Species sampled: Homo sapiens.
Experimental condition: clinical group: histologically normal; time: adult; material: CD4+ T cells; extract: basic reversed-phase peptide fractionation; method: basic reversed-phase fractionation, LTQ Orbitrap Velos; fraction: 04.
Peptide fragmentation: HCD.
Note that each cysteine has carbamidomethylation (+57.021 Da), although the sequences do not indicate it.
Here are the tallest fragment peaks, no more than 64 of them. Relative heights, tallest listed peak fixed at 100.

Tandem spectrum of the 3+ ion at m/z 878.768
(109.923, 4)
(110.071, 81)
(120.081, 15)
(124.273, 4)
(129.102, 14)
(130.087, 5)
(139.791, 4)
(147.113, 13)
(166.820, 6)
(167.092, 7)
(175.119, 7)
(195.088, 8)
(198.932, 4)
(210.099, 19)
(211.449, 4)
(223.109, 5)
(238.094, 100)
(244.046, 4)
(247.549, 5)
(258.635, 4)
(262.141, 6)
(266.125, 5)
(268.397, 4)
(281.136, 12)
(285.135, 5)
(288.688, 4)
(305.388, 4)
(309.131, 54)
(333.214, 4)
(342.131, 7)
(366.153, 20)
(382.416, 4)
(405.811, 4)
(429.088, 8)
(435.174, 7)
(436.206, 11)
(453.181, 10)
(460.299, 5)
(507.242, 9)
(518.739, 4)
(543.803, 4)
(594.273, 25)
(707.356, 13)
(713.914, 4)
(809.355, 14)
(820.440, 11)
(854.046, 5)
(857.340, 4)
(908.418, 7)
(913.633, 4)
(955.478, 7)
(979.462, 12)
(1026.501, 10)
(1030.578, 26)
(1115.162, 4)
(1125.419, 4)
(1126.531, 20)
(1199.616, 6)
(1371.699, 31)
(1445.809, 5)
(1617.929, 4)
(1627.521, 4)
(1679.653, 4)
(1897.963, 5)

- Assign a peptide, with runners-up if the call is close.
  (carb)-GHAGSINEVAFHPDEPIIISASSDK
Probability correct: 99%
Other contenders: none

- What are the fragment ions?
  147.113: y1 +K
262.141: y2 +D
436.206: y4 +SS
507.242: y5 +A
594.273: y6 +S
707.356: y7 +I
820.440: y8 +I
1030.578: y10 +PI
1371.699: y13 +PDE
238.094: b2 +(carb)-GH
309.131: b3 +A
366.153: b4 +G
453.181: b5 +S
809.355: b8 +INE
908.418: b9 +V
979.462: b10 +A
1126.531: b11 +F
129.102: y1-H2O
130.087: y1-NH3
1026.501: y19-NH3^2+
435.174: b5-H2O
210.099: a2
281.136: a3
266.125: int(HAG)
285.135: int(FH)
342.131: int(PDE)
110.071: imm H
120.081: imm F

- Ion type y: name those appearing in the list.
  y1, y2, y4, y5, y6, y7, y8, y10 and y13.

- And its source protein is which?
  U5 small nuclear ribonucleoprotein 40 kDa protein (SNRNP40, Q96DI7), residues 325 to 349.

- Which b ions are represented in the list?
  b2, b3, b4, b5, b8, b9, b10 and b11.

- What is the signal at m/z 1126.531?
  The annotation at m/z 1126.531 is b11, which stands for the first 11 residues (GHAGSINEVAF), charge 1+.